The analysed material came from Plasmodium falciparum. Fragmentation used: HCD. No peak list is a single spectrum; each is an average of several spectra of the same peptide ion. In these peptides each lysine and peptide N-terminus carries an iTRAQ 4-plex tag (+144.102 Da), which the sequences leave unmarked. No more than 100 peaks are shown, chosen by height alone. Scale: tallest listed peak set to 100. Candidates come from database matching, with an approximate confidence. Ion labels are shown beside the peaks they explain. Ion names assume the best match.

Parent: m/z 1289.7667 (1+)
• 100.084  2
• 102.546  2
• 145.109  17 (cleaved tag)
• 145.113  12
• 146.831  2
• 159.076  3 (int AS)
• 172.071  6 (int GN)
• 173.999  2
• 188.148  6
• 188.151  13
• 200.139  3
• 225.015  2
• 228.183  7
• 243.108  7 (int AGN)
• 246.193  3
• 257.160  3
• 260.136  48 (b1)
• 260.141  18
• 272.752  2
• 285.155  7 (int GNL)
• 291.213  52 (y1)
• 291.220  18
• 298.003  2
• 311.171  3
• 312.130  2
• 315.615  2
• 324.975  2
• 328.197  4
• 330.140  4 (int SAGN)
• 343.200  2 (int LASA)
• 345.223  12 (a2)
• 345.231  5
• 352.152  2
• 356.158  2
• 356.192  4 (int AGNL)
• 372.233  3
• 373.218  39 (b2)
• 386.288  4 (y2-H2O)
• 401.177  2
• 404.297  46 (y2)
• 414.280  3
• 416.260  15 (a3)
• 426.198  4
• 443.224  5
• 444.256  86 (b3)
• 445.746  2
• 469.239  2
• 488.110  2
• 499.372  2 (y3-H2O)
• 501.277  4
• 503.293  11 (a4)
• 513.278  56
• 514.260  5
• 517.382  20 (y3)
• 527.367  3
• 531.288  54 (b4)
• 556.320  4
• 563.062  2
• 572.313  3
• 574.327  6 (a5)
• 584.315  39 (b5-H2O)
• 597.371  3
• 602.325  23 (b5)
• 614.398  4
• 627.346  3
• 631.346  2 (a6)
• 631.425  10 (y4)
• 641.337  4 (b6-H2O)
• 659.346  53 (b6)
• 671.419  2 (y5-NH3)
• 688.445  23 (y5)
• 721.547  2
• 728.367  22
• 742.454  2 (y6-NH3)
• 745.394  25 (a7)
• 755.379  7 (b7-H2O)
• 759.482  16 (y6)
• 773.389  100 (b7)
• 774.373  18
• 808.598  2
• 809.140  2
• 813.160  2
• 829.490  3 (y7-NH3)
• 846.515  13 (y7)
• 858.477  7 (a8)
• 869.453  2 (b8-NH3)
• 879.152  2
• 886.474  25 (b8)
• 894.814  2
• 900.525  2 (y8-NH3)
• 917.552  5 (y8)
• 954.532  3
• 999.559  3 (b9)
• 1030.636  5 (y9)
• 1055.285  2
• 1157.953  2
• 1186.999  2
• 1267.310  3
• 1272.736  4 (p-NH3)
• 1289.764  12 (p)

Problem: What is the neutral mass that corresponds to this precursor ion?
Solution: Mass (neutral) 1288.759 Da, computed as (m/z − 1.00728) × 1.

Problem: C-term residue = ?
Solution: Lysine, written K.

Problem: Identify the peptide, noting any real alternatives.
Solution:
- DLASAGNLLK (prob. 0.99)

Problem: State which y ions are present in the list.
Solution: y1, y2, y3, y4, y5, y6, y7, y8 and y9.

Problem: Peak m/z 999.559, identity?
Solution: Assignment for m/z 999.559: b9, i.e. the first 9 residues (DLASAGNLL), charge 1+.